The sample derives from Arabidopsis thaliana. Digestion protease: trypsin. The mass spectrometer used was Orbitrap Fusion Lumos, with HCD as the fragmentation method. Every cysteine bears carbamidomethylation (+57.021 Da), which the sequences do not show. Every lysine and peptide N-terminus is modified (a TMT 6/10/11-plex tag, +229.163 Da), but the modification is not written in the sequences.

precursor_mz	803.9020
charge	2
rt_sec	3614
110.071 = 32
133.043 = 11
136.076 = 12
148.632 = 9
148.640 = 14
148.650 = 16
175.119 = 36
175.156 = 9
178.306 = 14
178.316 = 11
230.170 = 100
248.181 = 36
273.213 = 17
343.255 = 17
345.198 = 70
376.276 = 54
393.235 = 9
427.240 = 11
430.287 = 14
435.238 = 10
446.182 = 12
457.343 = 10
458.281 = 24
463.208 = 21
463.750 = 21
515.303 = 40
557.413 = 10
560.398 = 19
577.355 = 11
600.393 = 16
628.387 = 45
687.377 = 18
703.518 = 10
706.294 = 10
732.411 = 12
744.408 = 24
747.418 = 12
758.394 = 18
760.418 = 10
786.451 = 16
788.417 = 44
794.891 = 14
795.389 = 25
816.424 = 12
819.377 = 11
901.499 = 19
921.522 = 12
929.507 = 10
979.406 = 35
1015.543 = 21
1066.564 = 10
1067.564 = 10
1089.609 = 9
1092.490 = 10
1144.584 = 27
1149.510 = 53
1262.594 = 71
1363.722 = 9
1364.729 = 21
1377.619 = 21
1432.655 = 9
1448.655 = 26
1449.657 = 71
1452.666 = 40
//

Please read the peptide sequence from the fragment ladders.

For the precursor at m/z 803.9020 in charge state 2+, the neutral mass is 1605.789 Da.

Starting from water plus a proton (19.018), the y series reads from the C-terminus:
y1 175.119: +156.101 = R
y3 463.208: +288.089 = a gap, perhaps C(+57.02) + Q
y5 706.294: +243.086 = a gap, perhaps D + Q, or E + N, or G + W
y6 819.377: +113.083 = L/I
y7 979.406: +160.029 = C(+57.02)
y8 1092.490: +113.084 = L/I
y9 1149.510: +57.020 = G
y10 1262.594: +113.084 = L/I
From the last y ion to the intact peptide (MH+): 344.20 = D with the terminal +229.16

We read the b series from the N-terminus, starting from a proton (1.007):
b1 345.198: +344.191 = D with the terminal +229.16
b2 458.281: +113.083 = L/I
b3 515.303: +57.022 = G
b4 628.387: +113.084 = L/I
b5 788.417: +160.030 = C(+57.02)
b6 901.499: +113.082 = L/I
b7 1015.543: +114.044 = N
b8 1144.584: +129.041 = E
Between the last b ion and the whole peptide (MH+ - H2O): 444.20 = a gap (residues unknown)

The steps fix DLGLCLNE[288.089 Da]R, where a mass stands for residues that they leave open. Each L may be isoleucine.

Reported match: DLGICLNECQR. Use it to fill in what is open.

- C[+57.0215]Q: calculated 288.089, observed 288.089
Total: 1605.781 Da calculated, 1605.789 Da from the precursor.

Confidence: high
Peaks accounted for: 230.170 = intact tag; 1262.594 = y10; 345.198 = b1; 1149.510 = y9; 628.387 = b4; 788.417 = b5; 515.303 = b3; 175.119 = y1; 979.406 = y7; 1144.584 = b8; 795.389 = parent-NH3 2+; 458.281 = b2; 463.208 = y3; 1015.543 = b7; 901.499 = b6; 600.393 = a4; 430.287 = a2; 794.891 = parent-H2O 2+; 446.182 = y3-NH3; 133.043 = imm(C(cam)); 819.377 = y6; 760.418 = a5; 1092.490 = y8; 706.294 = y5